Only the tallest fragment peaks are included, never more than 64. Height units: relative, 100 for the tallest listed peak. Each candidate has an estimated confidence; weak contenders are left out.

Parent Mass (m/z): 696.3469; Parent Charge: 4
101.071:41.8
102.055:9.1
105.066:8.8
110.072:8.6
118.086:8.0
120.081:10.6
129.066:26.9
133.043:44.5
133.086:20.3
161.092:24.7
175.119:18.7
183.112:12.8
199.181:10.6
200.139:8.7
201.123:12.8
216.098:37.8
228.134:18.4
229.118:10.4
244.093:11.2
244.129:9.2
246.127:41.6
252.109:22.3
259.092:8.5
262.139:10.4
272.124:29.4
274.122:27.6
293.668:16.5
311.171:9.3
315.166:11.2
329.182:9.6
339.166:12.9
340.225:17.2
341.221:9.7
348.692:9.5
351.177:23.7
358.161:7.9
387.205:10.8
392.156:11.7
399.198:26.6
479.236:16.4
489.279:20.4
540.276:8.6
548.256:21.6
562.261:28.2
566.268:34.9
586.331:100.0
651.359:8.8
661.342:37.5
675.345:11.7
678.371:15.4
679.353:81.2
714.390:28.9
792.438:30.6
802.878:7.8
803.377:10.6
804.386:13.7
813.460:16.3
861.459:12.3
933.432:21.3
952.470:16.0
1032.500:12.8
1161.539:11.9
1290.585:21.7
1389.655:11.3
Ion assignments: [(262.139, "y2"), (399.198, "y3"), (562.261, "y4"), (675.345, "y5"), (804.386, "y6"), (933.432, "y7"), (1032.500, "y8"), (1161.539, "y9"), (1290.585, "y10"), (1389.655, "y11"), (802.878, "y13++"), (252.109, "b2"), (351.177, "b3"), (479.236, "b4"), (566.268, "b5"), (679.353, "b6"), (792.438, "b7"), (952.470, "b8"), (244.129, "y2-H2O"), (548.256, "b5-H2O"), (661.342, "b6-H2O"), (651.359, "a6"), (311.171, "int. QSL-H2O"), (315.166, "int. VQS"), (329.182, "int. QSL"), (358.161, "int. VEE"), (387.205, "int. LIC(cam)"), (101.071, "imm Q"), (102.055, "imm E"), (110.072, "imm H"), (133.043, "imm C(cam)"), (803.377, "y13++ 13C")]
Possible sequences:
* NHVQSLIC(cam)ILSQVEEVEEIYHDK	very high
Molecular formula: C121H192N32O41S | Theoretical neutral mass: 2781.3643 Da | Share of listed intensity explained: 51% | Backbone bonds with an ion: 18 of 22 | Neutral mass: 2781.358 Da | Residues whose order the peaks leave open: N1-H2, S11-Q12, D22-K23

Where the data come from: Source organism: Arabidopsis thaliana. Enzymatic digestion was performed using trypsin. Peptides were fragmented with HCD and the spectra were recorded on Q Exactive HF-X.